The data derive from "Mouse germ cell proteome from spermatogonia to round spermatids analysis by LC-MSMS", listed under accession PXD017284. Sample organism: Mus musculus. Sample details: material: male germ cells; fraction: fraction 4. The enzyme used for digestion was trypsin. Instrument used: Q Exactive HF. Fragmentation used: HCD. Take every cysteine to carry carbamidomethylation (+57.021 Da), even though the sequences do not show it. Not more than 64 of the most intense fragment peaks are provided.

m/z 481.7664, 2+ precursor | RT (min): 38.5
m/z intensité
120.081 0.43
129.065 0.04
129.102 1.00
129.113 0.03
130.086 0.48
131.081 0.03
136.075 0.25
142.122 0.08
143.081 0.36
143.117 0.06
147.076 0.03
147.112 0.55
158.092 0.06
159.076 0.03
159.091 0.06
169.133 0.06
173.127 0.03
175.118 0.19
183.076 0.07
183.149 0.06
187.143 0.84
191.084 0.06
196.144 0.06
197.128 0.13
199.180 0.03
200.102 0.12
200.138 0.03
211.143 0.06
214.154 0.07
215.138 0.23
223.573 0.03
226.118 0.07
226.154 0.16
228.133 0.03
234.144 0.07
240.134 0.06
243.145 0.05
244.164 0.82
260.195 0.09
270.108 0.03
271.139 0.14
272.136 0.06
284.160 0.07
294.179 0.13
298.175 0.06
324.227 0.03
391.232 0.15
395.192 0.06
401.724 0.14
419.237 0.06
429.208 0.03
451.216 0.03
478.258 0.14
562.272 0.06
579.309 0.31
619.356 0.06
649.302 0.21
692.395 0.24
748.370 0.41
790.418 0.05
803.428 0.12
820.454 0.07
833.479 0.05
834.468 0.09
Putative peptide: AAQLTSFPK, 99%
Elemental formula: C44H71N11O13 | Monoisotopic mass: 961.5233 Da | Matched intensity: 65% | Cleavages seen: 6 of 8 | Protein match: Pogo transposable element with ZNF domain (Pogz, Q8BZH4) | Protein positions: 478-486 | Species: Mus musculus | Order taken from the database: T5-S6
Fragment matches:
mz,ion
120.081,imm F
129.102,y1-H2O
130.086,y1-NH3
143.081,b2
147.112,y1
187.143,internal LT-CO
197.128,internal LT-H2O
200.102,internal AQ
215.138,internal LT
226.154,y2-H2O
243.145,a3
244.164,y2
271.139,b3
391.232,y3
401.724,y7-H2O++
579.309,y5
692.395,y6
803.428,y7-NH3
820.454,y7